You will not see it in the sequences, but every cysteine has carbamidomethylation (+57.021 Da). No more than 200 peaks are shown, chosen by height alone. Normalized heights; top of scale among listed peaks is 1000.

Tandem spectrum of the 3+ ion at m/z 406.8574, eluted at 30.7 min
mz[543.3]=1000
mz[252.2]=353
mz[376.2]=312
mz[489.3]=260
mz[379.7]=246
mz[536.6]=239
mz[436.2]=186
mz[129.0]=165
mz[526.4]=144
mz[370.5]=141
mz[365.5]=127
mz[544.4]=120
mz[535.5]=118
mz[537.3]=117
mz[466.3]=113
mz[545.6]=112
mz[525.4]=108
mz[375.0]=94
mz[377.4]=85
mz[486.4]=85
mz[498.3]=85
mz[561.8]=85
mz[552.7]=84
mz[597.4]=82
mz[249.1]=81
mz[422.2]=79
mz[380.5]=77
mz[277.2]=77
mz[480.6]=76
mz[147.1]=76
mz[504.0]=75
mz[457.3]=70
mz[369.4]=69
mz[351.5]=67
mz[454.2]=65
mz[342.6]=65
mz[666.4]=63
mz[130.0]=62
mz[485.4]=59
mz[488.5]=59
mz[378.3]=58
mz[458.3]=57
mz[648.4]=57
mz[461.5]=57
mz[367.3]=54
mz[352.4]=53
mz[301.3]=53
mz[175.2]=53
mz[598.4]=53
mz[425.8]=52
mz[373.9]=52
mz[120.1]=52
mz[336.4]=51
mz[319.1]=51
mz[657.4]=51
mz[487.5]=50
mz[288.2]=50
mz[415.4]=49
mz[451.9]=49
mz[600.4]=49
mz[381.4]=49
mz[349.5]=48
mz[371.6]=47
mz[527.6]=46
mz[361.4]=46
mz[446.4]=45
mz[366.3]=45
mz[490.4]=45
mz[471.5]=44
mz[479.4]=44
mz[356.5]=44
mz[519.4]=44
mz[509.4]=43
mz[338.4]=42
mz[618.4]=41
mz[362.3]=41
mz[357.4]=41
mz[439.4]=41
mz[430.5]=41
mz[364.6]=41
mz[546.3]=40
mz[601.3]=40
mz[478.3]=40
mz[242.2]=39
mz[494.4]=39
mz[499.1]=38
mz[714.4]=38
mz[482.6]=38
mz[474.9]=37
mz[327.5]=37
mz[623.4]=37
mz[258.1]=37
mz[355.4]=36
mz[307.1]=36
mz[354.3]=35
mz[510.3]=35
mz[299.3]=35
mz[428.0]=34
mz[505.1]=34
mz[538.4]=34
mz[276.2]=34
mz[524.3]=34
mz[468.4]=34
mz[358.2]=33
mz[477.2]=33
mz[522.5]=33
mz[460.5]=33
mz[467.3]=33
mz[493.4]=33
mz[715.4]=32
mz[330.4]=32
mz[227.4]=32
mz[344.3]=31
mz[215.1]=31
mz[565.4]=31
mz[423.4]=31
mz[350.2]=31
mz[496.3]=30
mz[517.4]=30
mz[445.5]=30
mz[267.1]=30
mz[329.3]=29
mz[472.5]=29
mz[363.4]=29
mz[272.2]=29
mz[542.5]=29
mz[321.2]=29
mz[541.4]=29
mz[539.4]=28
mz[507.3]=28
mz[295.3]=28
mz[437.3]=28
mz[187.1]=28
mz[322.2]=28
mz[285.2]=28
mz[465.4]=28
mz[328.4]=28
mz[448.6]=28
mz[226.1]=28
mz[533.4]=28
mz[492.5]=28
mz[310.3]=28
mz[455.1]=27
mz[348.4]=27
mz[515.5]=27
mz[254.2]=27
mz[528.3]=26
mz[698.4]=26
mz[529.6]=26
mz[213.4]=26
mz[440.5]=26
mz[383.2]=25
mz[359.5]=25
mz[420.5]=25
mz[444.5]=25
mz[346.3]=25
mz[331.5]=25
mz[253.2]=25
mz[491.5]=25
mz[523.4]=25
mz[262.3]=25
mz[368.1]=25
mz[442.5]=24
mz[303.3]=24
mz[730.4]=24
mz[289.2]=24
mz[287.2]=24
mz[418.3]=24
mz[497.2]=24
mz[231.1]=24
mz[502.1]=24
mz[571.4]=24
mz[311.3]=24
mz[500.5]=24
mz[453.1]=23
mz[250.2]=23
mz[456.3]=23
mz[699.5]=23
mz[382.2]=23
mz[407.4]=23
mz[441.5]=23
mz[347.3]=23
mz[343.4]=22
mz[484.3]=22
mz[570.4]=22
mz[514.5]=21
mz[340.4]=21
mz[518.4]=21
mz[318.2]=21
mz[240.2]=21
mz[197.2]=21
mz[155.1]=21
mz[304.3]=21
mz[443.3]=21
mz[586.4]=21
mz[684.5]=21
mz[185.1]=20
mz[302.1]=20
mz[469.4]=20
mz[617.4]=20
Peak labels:
mz,ion
376.2,y4
489.3,y5 +L
365.5,b5 2+
536.6,b9 2+
129.0,y1-H2O
436.2,b3-H2O
377.4,y4 isotope
437.3,b3-H2O isotope
490.4,y5 isotope
Matches:
1. [Formyl]-CKHFELGGDK [0.85]
Modifications: formylation on the N-terminus; Formula: C52H79N15O17S; Explained intensity: 13%; Bond coverage: 3 of 9; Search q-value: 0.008; Precursor neutral mass: 1217.550 Da; Order taken from the database: C1-E5, G7-D9

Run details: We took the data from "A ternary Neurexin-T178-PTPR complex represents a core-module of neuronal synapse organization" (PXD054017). Species in the dataset: Mus musculus and Rattus norvegicus. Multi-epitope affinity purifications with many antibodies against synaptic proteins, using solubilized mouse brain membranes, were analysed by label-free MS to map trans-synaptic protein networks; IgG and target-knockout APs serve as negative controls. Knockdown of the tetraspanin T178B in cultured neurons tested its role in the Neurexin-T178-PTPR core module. Digestion: trypsin. The fragment scans are low resolution (about ±0.5 m/z).